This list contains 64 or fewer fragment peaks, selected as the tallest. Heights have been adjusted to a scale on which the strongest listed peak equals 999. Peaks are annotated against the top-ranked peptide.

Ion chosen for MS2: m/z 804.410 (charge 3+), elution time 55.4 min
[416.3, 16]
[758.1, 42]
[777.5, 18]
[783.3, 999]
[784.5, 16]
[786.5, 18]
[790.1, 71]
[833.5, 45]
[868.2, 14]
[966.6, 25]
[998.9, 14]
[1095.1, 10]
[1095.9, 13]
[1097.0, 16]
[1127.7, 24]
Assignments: 416.3 is b2 | 790.1 is b12++ | 833.5 is y6
Candidates, best first:
#1 [TMT6plex]-SVPM[Oxidation]STVFYPSDGVATEK[TMT6plex], carrying a sodium ion in place of a proton (+21.982 Da) at an undetermined site (about even, 40%)

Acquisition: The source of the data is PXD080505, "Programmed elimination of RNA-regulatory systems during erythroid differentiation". Species in the dataset: Homo sapiens and Mus musculus. Experimental condition: material: sorted blood reticulocytes; method: TMT multiplexed, SPS-MS3 with FAIMS; fraction: BPRP fraction 09. Proteins were cut into peptides with trypsin. The experiment used CID for fragmentation. Fragment tolerance: 0.5 m/z.